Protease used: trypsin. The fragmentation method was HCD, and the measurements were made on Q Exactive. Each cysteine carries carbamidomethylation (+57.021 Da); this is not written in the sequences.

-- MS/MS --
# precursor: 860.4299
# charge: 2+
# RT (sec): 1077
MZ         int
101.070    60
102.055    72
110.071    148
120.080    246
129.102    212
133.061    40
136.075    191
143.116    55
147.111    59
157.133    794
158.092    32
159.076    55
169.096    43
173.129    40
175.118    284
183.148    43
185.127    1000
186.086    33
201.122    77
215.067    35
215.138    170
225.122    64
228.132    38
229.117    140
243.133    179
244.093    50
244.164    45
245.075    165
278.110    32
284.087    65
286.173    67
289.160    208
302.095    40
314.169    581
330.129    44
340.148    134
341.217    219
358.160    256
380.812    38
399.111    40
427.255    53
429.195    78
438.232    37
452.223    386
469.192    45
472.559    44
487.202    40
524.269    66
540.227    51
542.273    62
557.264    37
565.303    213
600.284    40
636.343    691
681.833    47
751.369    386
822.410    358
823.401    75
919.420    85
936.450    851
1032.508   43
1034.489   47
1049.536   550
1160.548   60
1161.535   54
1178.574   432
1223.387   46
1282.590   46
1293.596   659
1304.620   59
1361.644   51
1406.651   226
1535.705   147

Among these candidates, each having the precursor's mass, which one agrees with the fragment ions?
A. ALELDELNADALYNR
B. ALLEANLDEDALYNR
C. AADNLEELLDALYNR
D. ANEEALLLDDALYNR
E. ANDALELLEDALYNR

A.

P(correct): 0.99
Interpreted peaks:
  175.118 y1 +R
  289.160 y2 +N
  452.223 y3 +Y
  565.303 y4 +L
  636.343 y5 +A
  751.369 y6 +D
  822.410 y7 +A
  936.450 y8 +N
  1049.536 y9 +L
  1178.574 y10 +E
  1293.596 y11 +D
  185.127 b2 +AL
  314.169 b3 +E
  427.255 b4 +L
  542.273 b5 +D
  158.092 y1-NH3
  919.420 y8-NH3
  1032.508 y9-NH3
  1161.535 y10-NH3
  524.269 b5-H2O
  157.133 a2
  286.173 a3
  186.086 int NA
  201.122 int LD-CO
  215.138 int LE-CO
  225.122 int LE-H2O
  228.132 int LN
  229.117 int LD
  243.133 int LE
  245.075 int DE
  278.110 int YN
  340.148 int ELD-H2O
  358.160 int ELD
  487.202 int ELDE
  102.055 imm(E)
  136.075 imm(Y)